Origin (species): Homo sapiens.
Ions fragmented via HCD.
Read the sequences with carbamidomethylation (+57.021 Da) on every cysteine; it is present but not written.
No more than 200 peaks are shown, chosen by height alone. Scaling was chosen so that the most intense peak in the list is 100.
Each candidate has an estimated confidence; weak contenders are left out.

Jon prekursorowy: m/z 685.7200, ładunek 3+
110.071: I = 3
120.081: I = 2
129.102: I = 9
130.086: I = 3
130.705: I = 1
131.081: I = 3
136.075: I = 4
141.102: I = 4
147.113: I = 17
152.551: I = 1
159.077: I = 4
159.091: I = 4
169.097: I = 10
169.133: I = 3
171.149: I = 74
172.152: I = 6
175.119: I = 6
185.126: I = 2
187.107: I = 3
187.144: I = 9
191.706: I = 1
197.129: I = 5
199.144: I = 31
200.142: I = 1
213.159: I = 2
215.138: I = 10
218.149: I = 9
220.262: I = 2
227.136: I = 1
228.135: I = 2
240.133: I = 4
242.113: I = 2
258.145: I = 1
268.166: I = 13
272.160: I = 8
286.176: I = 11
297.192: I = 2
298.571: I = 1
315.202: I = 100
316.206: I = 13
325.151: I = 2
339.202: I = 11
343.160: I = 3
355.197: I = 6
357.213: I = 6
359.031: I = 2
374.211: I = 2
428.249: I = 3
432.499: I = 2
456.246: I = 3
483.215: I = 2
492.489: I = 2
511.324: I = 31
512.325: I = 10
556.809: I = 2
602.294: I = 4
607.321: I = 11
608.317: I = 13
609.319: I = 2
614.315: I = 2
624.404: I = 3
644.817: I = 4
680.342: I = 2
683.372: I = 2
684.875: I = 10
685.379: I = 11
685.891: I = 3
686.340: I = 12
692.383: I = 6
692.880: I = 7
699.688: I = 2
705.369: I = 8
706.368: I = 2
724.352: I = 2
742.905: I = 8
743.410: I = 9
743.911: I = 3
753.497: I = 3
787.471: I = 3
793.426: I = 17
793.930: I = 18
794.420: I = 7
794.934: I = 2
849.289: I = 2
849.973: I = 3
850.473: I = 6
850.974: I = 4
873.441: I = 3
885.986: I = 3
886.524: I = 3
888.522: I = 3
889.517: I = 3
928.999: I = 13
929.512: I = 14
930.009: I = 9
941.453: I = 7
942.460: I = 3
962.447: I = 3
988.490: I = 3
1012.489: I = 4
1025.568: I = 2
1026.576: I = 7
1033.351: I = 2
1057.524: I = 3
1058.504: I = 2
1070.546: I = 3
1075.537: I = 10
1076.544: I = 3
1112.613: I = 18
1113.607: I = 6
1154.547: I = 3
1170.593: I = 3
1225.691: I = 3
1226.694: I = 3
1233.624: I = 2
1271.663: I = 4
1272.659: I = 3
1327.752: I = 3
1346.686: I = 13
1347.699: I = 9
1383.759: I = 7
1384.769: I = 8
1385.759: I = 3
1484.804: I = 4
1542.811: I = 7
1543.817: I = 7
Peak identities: imm H 110.071, y1-H2O 129.102, y1-NH3 130.086, internal-SA-CO 131.081, imm Y 136.075, internal-PA-CO 141.102, y1 147.113, internal-SA 159.077, internal-PA 169.097, internal-PV-CO 169.133, a2 171.149, a2 isotope 172.152, internal-AI 185.126, internal-VS 187.107, internal-IT-CO 187.144, internal-PV 197.129, b2 199.144, internal-IT 215.138, y2 218.149, internal-VSA-H2O 240.133, internal-VSA 258.145, b3-H2O 268.166, internal-SAI 272.160, b3 286.176, y3-H2O 297.192, y3 315.202, y3 isotope 316.206, b4-H2O 339.202, b4 357.213, y5 511.324, y5 isotope 512.325, y10 2+ 556.809, y6 624.404, y13-H2O 2+ 683.372, y13 2+ 692.383, y13 2+ isotope 692.880, y14 2+ 742.905, y14 2+ isotope 743.410, y14 2+ 2nd isotope 743.911, y7 787.471, y15 2+ 793.426, y15 2+ isotope 793.930, y16 2+ 849.973, y8 888.522, y18 2+ 928.999, y9 1025.568, y10 1112.613, y10 isotope 1113.607, y11 1225.691, y11 isotope 1226.694, y13 1383.759, y13 isotope 1384.769, y14 1484.804
Interpretation: VVSAITTGTISHTYIPVPAK (confidence 99%)
Taxon: Homo sapiens
Observed mass: 2054.138 Da